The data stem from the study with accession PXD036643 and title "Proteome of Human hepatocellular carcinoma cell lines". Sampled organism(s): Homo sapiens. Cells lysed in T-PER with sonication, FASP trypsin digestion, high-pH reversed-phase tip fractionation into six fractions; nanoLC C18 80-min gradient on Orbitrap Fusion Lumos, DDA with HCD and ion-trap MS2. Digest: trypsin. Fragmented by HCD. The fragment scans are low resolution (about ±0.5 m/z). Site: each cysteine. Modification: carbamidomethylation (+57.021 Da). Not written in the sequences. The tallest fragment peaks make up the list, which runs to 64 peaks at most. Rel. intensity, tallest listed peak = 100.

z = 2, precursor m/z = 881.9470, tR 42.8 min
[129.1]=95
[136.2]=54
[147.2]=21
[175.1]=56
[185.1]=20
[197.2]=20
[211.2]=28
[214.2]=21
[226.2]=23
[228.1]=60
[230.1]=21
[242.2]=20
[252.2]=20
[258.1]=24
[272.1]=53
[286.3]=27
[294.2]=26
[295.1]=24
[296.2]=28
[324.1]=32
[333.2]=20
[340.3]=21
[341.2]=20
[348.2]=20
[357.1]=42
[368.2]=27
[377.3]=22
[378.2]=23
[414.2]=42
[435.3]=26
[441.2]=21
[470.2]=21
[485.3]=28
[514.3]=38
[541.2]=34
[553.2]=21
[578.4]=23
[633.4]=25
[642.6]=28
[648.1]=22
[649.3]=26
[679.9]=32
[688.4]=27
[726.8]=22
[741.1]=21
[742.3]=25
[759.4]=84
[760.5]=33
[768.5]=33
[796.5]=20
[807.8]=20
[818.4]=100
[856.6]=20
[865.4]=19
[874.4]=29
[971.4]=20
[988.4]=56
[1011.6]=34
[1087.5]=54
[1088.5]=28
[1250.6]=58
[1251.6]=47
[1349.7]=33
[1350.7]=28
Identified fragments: 175.1: y1 | 541.2: y5 | 688.4: y6 | 759.4: y7 | 874.4: y8 | 988.4: y9 | 1087.5: y10 | 1250.6: y11 | 1349.7: y12 | 242.2: b2 | 414.2: b4 | 294.2: y2-H2O | 742.3: y7-NH3 | 971.4: y9-NH3 | 214.2: a2 | 485.3: a5 | 136.2: Imm-Y | 760.5: y7 13C | 1088.5: y10 13C | 1251.6: y11 13C | 1350.7: y12 13C
Hits:
#1 KLGDVYVNDAFGTAHR, very strong
Modified residues: none
Backbone bonds with an ion: 10 of 15
Measured neutral mass: 1761.879 Da
Specificity: one end was not made by the enzyme
Order not shown by the fragments: K1-L2, G3-D4, G12-H15